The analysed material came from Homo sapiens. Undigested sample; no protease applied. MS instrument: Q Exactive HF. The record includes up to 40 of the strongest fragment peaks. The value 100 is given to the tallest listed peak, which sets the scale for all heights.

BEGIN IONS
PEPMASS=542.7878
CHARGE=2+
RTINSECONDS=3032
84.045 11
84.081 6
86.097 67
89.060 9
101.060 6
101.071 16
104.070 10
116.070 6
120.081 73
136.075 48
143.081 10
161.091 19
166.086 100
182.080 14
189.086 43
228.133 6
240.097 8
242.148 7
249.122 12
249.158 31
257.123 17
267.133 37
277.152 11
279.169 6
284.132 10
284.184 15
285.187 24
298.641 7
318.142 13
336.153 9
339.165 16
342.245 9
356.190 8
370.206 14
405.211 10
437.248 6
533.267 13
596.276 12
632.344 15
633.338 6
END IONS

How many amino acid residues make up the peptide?
It has 9 residues.

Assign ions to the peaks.
* 166.086 = y1
* 267.133 = y2
* 277.152 = b2
* 405.211 = b3
* 533.267 = b4
* 632.344 = b5
* 249.122 = y2-H2O
* 336.153 = y3-H2O
* 249.158 = a2
* 161.091 = ST-CO internal
* 189.086 = ST internal
* 228.133 = QV internal
* 242.148 = LQ internal
* 257.123 = QQ internal
* 356.190 = QQV internal
* 370.206 = LQQ internal
* 84.045 = imm(Q-NH3)
* 86.097 = imm(L/I)
* 101.071 = imm(Q)
* 120.081 = imm(F)
* 136.075 = imm(Y)
* 633.338 = b5 13C

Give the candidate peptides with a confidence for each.
YLQQVVSTF (98%)

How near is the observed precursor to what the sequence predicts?
The calculated m/z comes out at 542.7873, for an error of +0.9 ppm.